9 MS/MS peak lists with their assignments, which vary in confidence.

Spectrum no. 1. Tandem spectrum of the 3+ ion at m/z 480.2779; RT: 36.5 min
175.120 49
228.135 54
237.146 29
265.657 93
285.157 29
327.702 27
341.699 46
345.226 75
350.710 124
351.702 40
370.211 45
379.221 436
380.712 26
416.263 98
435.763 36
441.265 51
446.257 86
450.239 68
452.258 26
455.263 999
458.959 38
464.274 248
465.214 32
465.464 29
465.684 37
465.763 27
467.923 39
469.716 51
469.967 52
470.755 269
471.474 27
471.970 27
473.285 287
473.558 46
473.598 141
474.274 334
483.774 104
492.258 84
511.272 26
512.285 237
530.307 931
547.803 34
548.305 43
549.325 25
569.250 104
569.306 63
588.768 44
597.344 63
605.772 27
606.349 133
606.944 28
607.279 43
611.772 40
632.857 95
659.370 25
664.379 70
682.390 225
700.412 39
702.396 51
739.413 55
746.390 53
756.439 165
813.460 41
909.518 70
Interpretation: LGGGLGGKKES[Dehydrated]GQLR
Estimated confidence: low, 50%
Other contenders: LGGGLGGKKE[Dehydrated]SGQLR, very low, 30%
Same sequence; the site is what is uncertain.
Measured neutral mass: 1437.812 Da
Identified fragments under the best match:
mz,ion
455.26,b6
474.27,p-H2O^3
473.29,y4
464.27,y8^2
512.29,b7
606.35,y12^2
483.77,b11^2
416.26,y3
632.86,b14^2
597.34,y12-H2O^2
228.14,b3
175.12,y1
237.15,y4^2
285.16,b4

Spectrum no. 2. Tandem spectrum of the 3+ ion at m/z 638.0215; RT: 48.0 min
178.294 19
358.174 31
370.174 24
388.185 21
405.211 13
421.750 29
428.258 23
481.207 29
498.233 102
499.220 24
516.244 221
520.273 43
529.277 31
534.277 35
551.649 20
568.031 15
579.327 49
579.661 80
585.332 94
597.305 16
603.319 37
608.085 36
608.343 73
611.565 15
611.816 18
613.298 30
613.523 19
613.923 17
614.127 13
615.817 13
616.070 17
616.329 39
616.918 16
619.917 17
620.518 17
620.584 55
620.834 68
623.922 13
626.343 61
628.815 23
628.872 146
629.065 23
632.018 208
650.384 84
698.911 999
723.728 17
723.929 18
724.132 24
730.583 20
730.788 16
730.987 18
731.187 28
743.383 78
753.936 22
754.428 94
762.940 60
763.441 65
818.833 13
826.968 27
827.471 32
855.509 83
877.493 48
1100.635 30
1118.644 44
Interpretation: SATQQPPPHIPVQVVGTR
Estimated confidence: high, 90%
Other contenders: none in contention
From protein: Polyhomeotic-like protein 1 (Phc1, Q64028) | Measured neutral mass: 1911.043 Da
Identified fragments:
mz,ion
698.91,y13^2
516.24,b5
632.02,p-H2O^3
498.23,b5-H2O
754.43,y14-NH3^2
585.33,y16^3
650.38,y12^2
855.51,y8
763.44,y14^2+i
762.94,y14^2
877.49,y16^2
520.27,b10-H2O^2
827.47,y15^2+i
529.28,b10^2
358.17,internal-TQQ
613.30,b6
826.97,y15^2
499.22,b5-NH3
370.17,b4-H2O
428.26,y8^2
753.94,y14-H2O^2
388.19,b4
551.65,y15^3

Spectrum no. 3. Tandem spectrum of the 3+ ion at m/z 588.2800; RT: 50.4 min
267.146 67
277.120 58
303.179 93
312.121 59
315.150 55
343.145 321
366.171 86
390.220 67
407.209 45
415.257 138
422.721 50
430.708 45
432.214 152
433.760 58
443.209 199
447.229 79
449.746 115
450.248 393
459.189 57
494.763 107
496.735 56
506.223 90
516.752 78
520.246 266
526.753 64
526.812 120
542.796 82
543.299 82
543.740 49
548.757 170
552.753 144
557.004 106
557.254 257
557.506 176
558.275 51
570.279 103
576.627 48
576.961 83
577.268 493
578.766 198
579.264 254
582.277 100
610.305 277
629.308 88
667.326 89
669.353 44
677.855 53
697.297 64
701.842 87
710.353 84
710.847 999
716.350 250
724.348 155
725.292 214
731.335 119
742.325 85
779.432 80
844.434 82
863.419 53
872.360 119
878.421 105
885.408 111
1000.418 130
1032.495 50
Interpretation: PGGMPGLGGPGPGPGASEDR
Estimated confidence: high, 90%
Other contenders: none in contention
From protein: SR-related and CTD-associated factor 4 (Scaf4, Q7TSH6) | Measured neutral mass: 1761.818 Da
Identified fragments:
mz,ion
710.85,y16^2
343.15,b4
610.31,b7
520.25,y11^2
443.21,y9^2
548.76,y12^2
724.35,b9
731.34,y7
885.41,y9
878.42,b11
582.28,p-H2O^3
506.22,y4
667.33,b8
701.84,y16-H2O^2
366.17,y7^2
315.15,a4
1032.50,b13

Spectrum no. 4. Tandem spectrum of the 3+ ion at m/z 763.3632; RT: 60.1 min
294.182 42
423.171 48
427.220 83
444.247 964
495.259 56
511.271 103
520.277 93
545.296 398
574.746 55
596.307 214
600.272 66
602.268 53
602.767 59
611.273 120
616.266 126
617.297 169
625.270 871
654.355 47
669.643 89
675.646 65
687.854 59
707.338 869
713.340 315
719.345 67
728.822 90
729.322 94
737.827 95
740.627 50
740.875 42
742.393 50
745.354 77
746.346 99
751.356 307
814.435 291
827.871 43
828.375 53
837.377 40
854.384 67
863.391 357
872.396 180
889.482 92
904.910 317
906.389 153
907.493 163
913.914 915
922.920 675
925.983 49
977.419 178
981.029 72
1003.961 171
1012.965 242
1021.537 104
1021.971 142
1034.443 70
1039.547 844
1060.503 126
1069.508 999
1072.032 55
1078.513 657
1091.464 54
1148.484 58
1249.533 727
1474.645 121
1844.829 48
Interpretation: FGAM[Oxidation]GGGGPSAAGGGTPQPTATPTLN
Estimated confidence: high, 90%
Other contenders: none in contention
From protein: AT-rich interactive domain-containing protein 1A (Arid1a, A2BH40) | Measured neutral mass: 2287.068 Da
Identified fragments:
mz,ion
444.25,y4
1039.55,y10
1249.53,b16
545.30,y5
814.44,y8
596.31,internal-PQPTAT
977.42,b12
906.39,b11
1474.65,b18
1021.54,y10-H2O
427.22,y4-NH3
1034.44,b13
1148.48,b15
495.26,internal-PQPTA
1091.46,b14
423.17,b4
1844.83,b22

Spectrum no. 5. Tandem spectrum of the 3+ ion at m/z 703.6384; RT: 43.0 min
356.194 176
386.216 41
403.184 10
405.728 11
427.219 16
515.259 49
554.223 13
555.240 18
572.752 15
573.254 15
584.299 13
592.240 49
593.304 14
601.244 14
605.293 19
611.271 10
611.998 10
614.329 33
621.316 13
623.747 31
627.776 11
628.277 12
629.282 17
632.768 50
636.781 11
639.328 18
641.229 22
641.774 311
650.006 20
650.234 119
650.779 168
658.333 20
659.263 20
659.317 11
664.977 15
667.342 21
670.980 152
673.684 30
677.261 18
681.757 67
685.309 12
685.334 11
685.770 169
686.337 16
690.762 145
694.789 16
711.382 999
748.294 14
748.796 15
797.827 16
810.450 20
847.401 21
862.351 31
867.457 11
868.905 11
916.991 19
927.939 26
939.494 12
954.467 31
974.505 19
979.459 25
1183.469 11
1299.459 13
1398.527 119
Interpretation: SS[Phospho]PSTDHYSQEVPVEPNR
Estimated confidence: moderate, 65%
Other contenders: S[Phospho]SPSTDHYSQEVPVEPNR, very low, 15%
Same sequence; the site is what is uncertain.
Measured neutral mass: 2107.893 Da
Identified fragments under the best match:
mz,ion
711.38,y6
356.19,y6^2
650.78,b12-H3PO4^2
670.98,p-H3PO4^3
690.76,b12-H2O^2
650.23,b11^2
1398.53,b12
515.26,y4
386.22,y3
614.33,y5
862.35,b15^2
927.94,y16^2
641.23,b11-H2O^2
810.45,y7
797.83,b14^2
748.80,b13^2+i
601.24,b11-H3PO4^2
748.29,b13^2
1299.46,b11
939.49,y8
405.73,y7^2

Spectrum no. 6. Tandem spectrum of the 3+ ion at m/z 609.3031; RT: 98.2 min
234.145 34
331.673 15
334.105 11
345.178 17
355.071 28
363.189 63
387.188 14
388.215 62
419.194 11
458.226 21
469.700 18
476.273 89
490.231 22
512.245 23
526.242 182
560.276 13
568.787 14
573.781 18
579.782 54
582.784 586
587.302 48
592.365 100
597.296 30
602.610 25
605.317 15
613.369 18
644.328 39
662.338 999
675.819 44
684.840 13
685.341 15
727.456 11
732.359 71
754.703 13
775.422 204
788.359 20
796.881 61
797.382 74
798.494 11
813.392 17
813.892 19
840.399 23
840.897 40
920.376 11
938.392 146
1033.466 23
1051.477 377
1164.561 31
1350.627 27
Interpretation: LSGEAFDW[Dioxidation]LLGEIESK
Estimated confidence: high, 85%
Other contenders: none in contention
From protein: DNA-directed RNA polymerase II subunit RPB1 (Polr2a, P08775) | Measured neutral mass: 1824.887 Da
Identified fragments:
mz,ion
662.34,y6
1051.48,b9
775.42,y7
938.39,b8
476.27,y4
363.19,y3
388.22,y7^2
587.30,y5-H2O
644.33,y6-H2O
234.15,y2
1164.56,b10
1350.63,b12
1033.47,b9-H2O
458.23,b5
813.89,y14^2+i
345.18,y3-H2O
813.39,y14^2
331.67,y6^2
685.34,y11^2+i
605.32,y5
387.19,b4
560.28,internal-DW[Dioxidation]LL
684.84,y11^2
334.11,internal-DW[Dioxidation]
920.38,b8-H2O

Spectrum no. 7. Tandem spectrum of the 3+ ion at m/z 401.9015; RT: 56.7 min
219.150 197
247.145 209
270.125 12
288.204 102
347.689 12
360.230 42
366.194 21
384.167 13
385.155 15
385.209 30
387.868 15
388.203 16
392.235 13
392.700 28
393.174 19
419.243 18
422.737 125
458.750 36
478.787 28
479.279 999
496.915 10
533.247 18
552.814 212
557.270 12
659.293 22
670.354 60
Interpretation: VFLLDRGN[Deamidated]IR
Estimated confidence: high, 95%
Other contenders: none in contention
From protein: Bcl-2-associated transcription factor 1 (Bclaf1, Q8K019) | Measured neutral mass: 1202.683 Da
Identified fragments:
mz,ion
479.28,y8^2
552.81,y9^2
247.15,b2
219.15,a2
422.74,y7^2
288.20,y2
360.23,b3
458.75,b8^2
366.19,y6^2
392.24,b7-H2O^2

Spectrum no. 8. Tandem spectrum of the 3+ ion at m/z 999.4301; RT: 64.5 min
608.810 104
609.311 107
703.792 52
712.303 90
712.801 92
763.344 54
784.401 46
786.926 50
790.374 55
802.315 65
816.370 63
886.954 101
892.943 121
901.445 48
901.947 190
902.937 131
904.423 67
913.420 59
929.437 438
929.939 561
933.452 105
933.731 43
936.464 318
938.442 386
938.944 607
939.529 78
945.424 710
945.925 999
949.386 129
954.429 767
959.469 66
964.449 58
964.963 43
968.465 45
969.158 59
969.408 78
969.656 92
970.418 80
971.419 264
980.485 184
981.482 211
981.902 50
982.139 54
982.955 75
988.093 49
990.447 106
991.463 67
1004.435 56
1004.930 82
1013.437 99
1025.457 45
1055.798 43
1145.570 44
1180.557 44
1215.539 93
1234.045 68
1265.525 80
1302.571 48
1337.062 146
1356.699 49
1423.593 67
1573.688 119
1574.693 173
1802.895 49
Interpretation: HDSYGNQFSTQGTPSSSPFPSQQTTM[Oxidation]Y
Estimated confidence: high, 85%
Other contenders: none in contention
From protein: AT-rich interactive domain-containing protein 1A (Arid1a, A2BH40) | Measured neutral mass: 2995.268 Da
Identified fragments:
mz,ion
971.42,y8
1574.69,y14+i
949.39,b8
1573.69,y14
1013.44,b19^2
1215.54,y10
712.80,b13^2+i
712.30,b13^2
1004.93,b19-NH3^2
1265.53,b11
1423.59,b13
802.32,b7
1004.44,b19-H2O^2
703.79,b13-NH3^2
1302.57,y11

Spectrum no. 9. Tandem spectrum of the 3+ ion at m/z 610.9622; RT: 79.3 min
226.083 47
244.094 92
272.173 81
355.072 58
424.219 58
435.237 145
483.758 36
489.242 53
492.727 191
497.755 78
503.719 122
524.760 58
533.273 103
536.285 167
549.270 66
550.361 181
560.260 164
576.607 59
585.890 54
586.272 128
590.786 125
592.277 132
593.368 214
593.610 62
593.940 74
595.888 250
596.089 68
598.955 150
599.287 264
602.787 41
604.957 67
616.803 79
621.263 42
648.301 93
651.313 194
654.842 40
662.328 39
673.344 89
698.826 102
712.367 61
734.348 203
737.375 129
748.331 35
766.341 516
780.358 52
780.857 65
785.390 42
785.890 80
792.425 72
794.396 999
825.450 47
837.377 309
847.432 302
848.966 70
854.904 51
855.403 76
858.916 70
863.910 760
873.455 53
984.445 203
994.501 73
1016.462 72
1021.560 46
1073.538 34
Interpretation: no peptide assigned
Measured neutral mass: 1829.865 Da

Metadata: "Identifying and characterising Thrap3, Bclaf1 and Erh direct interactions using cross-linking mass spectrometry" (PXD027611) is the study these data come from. The sample analysed here came from Mus musculus. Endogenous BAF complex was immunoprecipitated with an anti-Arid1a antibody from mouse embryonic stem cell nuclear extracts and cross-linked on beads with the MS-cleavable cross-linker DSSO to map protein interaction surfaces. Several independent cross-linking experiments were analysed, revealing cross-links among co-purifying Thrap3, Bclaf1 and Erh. Nuclear extract anti-ARID1A IP on Protein G Dynabeads, on-bead DSSO cross-linking, Tris quench, LysC/trypsin digestion, high-pH reversed-phase fractionation (8 fractions), nanoLC C18 Orbitrap Lumos, CID-MS2/MS3 targeted on DSSO mass difference. Sample details: strain: mouse embryonic stem cells; material: nuclear extract; treatment: DSSO cross-linking; extract: anti-ARID1A immunoprecipitation, high-pH reversed-phase fractionated. Peptides were produced with trypsin as the protease. Spectra were recorded on Orbitrap Fusion Lumos using CID fragmentation.